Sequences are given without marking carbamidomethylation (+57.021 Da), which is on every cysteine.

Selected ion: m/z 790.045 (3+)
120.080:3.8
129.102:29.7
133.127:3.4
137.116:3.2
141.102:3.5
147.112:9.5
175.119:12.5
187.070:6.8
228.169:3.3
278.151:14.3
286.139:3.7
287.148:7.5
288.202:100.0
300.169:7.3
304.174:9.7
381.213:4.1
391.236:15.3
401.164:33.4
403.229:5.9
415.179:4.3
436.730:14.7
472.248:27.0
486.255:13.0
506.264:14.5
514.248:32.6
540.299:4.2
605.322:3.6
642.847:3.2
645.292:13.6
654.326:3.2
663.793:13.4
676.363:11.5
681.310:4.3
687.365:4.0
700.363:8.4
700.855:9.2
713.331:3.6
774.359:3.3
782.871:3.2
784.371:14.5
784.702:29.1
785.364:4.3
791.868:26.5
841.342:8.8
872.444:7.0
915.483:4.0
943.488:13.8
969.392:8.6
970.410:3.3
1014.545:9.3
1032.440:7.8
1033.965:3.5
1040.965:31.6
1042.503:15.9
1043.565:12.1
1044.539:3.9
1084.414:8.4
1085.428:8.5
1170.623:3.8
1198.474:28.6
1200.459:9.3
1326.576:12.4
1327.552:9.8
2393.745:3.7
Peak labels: y1 = 175.119 | y2 = 288.202 | y3 = 403.229 | y5 = 681.310 | y6 = 841.342 | y7 = 969.392 | y9 = 1198.474 | y10 = 1326.576 | y10++ = 663.793 | y11++ = 713.331 | b2 = 304.174 | b4 = 540.299 | b5 = 687.365 | b7 = 872.444 | b7++ = 436.730 | b8 = 943.488 | b8++ = 472.248 | b11++ = 642.847 | b12++ = 700.363 | b17++ = 1040.965 | b2-NH3 = 287.148 | b17-NH3++ = 1032.440 | prec-NH3+++ = 784.371 | internal-VK = 228.169 | immonium F = 120.080 | prec-NH3+++ isotope = 784.702
Possible identities:
1. FRHVFGQAVKNDQCYDDIR (very strong)
Chemical formula: C103H154N32O31S
Share of listed intensity explained: 51%
Cleavages seen: 14 of 18
From protein: Coronin-1C (CORO1C, Q9ULV4)
Observed mass: 2367.113 Da

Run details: Sample from Homo sapiens. The sample: extract: whole proteome; method: triplex SILAC (light/medium/heavy), basic reversed-phase fractionation, Q Exactive; silac mix: light lenalidomide 1 uM, medium lenalidomide 10 uM, heavy DMSO; fraction: 11. Digestion was done with trypsin. These are HCD spectra.